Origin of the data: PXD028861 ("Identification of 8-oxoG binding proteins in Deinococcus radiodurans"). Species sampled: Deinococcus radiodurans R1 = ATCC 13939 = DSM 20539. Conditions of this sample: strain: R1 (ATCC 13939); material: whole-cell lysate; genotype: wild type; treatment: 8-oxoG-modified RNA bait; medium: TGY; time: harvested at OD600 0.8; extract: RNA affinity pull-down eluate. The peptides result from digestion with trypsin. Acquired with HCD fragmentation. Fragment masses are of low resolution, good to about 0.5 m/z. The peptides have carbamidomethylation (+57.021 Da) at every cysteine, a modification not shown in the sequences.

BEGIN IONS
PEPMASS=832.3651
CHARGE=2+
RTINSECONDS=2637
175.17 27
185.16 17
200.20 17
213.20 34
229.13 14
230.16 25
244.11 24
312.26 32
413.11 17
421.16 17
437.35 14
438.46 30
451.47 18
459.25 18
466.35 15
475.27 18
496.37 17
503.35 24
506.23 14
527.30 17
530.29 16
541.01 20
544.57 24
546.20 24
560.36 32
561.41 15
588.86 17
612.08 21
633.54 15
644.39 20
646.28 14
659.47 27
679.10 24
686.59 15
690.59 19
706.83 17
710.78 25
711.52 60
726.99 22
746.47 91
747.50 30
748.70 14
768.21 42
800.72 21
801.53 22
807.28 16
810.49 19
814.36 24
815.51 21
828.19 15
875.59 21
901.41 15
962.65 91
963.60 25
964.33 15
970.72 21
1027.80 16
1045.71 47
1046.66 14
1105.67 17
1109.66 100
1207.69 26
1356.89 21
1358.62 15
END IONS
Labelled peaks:
y1: 175.17
b2: 244.11
y9^2+: 438.46
y5: 503.35
a5: 527.30
y6: 560.36
y6 iso1: 561.41
y7: 659.47
y8: 746.47
y8 iso1: 747.50
y15^2+: 768.21
y9: 875.59
b8-17: 901.41
y10: 962.65
y10 iso1: 963.60
y11: 1109.66
Ranked matches: {"ENPDVM(ox)SESVGEGAAR": 0.99}
Chemical formula: C65H106N20O29S
Calculated monoisotopic mass: 1662.7155 Da
Error: +0.1 ppm
Intensity explained: 38%
Bonds covered: 10 of 15
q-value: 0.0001
Protein's organism: Deinococcus radiodurans
Residues whose order the peaks leave open: P3-V5, E12-A15